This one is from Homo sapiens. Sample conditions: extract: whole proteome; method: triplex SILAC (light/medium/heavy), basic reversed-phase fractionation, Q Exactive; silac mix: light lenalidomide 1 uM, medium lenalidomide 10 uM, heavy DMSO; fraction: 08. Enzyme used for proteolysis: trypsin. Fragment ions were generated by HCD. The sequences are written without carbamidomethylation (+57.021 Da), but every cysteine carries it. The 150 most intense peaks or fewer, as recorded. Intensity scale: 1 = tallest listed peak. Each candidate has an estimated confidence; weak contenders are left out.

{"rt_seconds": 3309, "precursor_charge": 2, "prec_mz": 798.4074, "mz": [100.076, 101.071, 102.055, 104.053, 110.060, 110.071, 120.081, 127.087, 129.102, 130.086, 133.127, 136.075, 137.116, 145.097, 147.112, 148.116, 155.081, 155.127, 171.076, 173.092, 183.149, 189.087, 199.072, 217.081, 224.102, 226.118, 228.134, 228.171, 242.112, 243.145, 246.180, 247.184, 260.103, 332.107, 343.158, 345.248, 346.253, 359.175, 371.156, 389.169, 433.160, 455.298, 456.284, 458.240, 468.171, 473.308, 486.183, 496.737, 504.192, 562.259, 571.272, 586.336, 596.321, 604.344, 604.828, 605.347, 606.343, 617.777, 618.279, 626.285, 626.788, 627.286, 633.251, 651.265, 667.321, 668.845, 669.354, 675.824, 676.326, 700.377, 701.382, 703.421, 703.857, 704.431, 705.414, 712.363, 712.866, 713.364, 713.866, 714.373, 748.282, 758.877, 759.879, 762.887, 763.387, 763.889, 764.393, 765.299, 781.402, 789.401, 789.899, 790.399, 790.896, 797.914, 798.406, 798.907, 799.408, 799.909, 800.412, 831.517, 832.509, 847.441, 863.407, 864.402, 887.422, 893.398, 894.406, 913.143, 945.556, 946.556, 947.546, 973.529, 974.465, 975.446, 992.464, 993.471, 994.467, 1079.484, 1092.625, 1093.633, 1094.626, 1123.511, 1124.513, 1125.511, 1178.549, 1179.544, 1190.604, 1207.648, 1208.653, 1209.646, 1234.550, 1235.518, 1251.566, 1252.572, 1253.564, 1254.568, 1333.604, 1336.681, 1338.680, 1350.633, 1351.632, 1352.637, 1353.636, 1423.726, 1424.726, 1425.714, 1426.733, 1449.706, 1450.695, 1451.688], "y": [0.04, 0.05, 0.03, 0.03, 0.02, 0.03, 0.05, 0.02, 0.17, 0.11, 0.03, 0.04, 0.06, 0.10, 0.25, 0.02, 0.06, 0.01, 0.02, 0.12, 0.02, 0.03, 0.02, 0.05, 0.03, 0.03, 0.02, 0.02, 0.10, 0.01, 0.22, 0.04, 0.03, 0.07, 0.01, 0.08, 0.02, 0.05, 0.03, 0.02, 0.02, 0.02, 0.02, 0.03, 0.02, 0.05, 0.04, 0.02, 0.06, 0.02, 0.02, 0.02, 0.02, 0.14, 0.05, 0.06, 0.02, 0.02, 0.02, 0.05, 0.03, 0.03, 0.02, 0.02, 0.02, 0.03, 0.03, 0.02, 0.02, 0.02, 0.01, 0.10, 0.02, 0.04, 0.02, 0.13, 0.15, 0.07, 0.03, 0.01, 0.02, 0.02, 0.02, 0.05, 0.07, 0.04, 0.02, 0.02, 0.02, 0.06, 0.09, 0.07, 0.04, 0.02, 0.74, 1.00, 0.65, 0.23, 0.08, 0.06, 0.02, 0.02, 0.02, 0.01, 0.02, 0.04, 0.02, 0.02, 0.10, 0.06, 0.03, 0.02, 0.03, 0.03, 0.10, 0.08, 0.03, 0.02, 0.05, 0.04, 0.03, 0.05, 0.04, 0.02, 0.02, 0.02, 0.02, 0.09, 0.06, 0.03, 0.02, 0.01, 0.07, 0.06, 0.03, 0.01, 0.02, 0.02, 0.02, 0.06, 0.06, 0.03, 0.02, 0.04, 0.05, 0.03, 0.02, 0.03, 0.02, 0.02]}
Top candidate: ATSEDFNKVMQVVK
Reliability: high, 99%
Competing matches: -
Theoretical neutral mass: 1594.8025 Da
Precursor mass error: -1.4 ppm
Intensity explained: 86%
Bonds covered: 13 of 13
Protein's organism: Homo sapiens
Precursor neutral mass: 1594.800 Da
Peak assignments: 101.071: Q immonium | 102.055: E immonium | 104.053: M immonium | 120.081: F immonium | 129.102: y(1)-H2O | 130.086: y(1)-NH3 | 145.097: a(2) | 147.112: y(1) | 148.116: y(1) iso1 | 155.081: b(2)-H2O | 171.076: int(TS-H2O) | 173.092: b(2) | 189.087: int(TS) | 199.072: int(SE-H2O) | 217.081: int(SE) | 228.134: int(QV) | 228.171: y(2)-H2O | 242.112: b(3)-H2O | 243.145: int(NK) | 246.180: y(2) | 247.184: y(2) iso1 | 332.107: int(SED) | 345.248: y(3) | 346.253: y(3) iso1 | 359.175: int(VMQ) | 371.156: b(4)-H2O | 389.169: b(4) | 455.298: y(4)-H2O | 456.284: y(4)-NH3 | 458.240: int(VMQV) | 473.308: y(4) | 486.183: b(5)-H2O | 496.737: b(9)^2 | 504.192: b(5) | 562.259: b(10)^2 | 604.344: y(5) | 605.347: y(5) iso1 | 617.777: b(11)-NH3^2 | 618.279: b(11)-NH3^2 iso1 | 626.285: b(11)^2 | 626.788: b(11)^2 iso1 | 627.286: b(11)^2 iso2 | 633.251: b(6)-H2O | 651.265: b(6) | 668.845: y(11)^2 | 675.824: b(12)^2 | 676.326: b(12)^2 iso1 | 703.421: y(6) | 703.857: y(12)-NH3^2 | 712.363: y(12)^2 | 712.866: y(12)^2 iso1 | 713.364: y(12)^2 iso2 | 713.866: y(12)^2 iso3 | 748.282: b(7)-NH3 | 762.887: y(13)^2 | 763.387: y(13)^2 iso1 | 763.889: y(13)^2 iso2 | 764.393: y(13)^2 iso3 | 765.299: b(7) | 789.401: parent-H2O^2 | 789.899: parent-NH3^2 | 790.399: parent-NH3^2 iso1 | 790.896: parent-NH3^2 iso2 | 798.406: parent^2 | 798.907: parent^2 iso1 | 799.408: parent^2 iso2 | 799.909: parent^2 iso3 | 831.517: y(7) | 893.398: b(8) | 894.406: b(8) iso1 | 945.556: y(8) | 946.556: y(8) iso1 | 974.465: b(9)-H2O | 975.446: b(9)-NH3 | 992.464: b(9) | 993.471: b(9) iso1 | 994.467: b(9) iso2 | 1092.625: y(9) | 1093.633: y(9) iso1 | 1123.511: b(10) | 1124.513: b(10) iso1 | 1125.511: b(10) iso2 | 1190.604: y(10)-NH3 | 1207.648: y(10) | 1208.653: y(10) iso1 | 1234.550: b(11)-NH3 | 1251.566: b(11) | 1252.572: b(11) iso1 | 1253.564: b(11) iso2 | 1254.568: b(11) iso3 | 1333.604: b(12)-NH3 | 1336.681: y(11) | 1350.633: b(12) | 1351.632: b(12) iso1 | 1352.637: b(12) iso2 | 1353.636: b(12) iso3 | 1423.726: y(12) | 1424.726: y(12) iso1 | 1449.706: b(13)